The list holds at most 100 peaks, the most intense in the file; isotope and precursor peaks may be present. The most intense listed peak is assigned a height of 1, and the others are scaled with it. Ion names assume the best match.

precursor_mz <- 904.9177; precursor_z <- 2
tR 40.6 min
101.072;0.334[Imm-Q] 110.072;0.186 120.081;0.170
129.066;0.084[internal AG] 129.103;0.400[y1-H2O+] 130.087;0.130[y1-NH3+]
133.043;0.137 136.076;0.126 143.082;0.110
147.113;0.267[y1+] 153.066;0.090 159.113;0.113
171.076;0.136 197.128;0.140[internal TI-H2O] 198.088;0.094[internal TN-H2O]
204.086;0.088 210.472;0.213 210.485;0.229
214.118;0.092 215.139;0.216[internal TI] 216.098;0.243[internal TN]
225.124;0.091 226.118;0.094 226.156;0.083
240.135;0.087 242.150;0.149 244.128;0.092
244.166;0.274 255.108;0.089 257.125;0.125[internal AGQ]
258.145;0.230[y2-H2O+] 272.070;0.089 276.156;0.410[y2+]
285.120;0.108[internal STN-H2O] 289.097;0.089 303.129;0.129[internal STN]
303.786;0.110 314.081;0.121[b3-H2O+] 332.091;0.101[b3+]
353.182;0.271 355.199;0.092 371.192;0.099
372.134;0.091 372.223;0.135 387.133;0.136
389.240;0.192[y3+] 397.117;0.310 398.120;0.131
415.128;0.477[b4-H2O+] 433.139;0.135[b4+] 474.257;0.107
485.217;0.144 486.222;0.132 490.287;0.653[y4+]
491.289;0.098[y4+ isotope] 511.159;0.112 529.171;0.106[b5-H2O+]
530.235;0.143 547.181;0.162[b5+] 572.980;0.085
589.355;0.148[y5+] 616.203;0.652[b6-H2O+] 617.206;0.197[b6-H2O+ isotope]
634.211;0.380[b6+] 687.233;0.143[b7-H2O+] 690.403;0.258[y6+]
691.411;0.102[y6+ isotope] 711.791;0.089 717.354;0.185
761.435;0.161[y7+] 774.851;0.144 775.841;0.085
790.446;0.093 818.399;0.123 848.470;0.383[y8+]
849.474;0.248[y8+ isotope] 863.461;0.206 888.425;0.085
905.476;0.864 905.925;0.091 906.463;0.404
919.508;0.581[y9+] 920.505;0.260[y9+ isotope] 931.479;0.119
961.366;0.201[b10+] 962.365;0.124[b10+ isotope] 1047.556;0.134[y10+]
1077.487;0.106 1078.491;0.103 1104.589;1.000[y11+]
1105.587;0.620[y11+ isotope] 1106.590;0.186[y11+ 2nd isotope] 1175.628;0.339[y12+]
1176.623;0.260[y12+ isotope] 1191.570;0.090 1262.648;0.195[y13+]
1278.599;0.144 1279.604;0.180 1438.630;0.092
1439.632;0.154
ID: C[Pyro-carbamidomethyl]TSTNSAGQASATVTIEK
Probability: 0.70
Observed mass: 1807.821 Da

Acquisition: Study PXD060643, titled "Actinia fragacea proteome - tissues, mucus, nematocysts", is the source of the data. Species: Actinia fragacea. Sample details: extract: SDT buffer protein extract, trypsin digest. The enzyme used for digestion was trypsin. Peptides were fragmented with HCD and the spectra were recorded on Q Exactive HF.